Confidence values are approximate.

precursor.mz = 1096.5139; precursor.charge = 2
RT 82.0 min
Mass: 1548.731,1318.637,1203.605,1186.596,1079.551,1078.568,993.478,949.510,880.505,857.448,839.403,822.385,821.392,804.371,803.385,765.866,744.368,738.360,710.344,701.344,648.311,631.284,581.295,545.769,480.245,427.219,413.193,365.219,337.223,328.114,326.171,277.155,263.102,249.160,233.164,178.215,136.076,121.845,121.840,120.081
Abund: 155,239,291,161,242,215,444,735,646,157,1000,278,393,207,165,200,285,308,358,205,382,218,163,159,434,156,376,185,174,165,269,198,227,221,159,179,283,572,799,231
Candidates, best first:
- QFHPEVTPGPIDTEYLFDS (99%)
Modified residues: none; Molecular formula: C101H142N22O33; Explained intensity: 57%; Bond coverage: 9 of 18; Protein: Carbamoyl-phosphate synthase [ammonia], mitochondrial (CPS1, P31327); Taxon: Homo sapiens; Order not shown by the fragments: Q1-H3, P4-V6, P8-G9, Y15-S19
What each peak is: 120.08 imm(F); 136.08 imm(Y); 249.16 int. YL-CO; 263.10 int. FD; 277.16 int. YL; 326.17 int. PEV; 365.22 int. PGPI; 413.19 b3; 427.22 int. PEVT; 480.25 int. PGPID; 545.77 b10++; 581.30 int. PEVTPG; 701.34 b13-H2O++; 710.34 b13++; 738.36 b6; 765.87 b14-H2O++; 821.39 b7-H2O; 822.39 b7-NH3; 839.40 b7; 993.48 b9; 1186.60 b11-NH3; 1203.61 b11; 1318.64 b12; 1548.73 b14

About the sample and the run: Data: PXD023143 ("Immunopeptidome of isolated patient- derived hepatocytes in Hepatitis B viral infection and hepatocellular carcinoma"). The sample originates from Homo sapiens. Sample details: extract: HLA-I bound peptides (immunoprecipitation). Protease digestion: not performed. These are HCD spectra acquired on Orbitrap Fusion Lumos.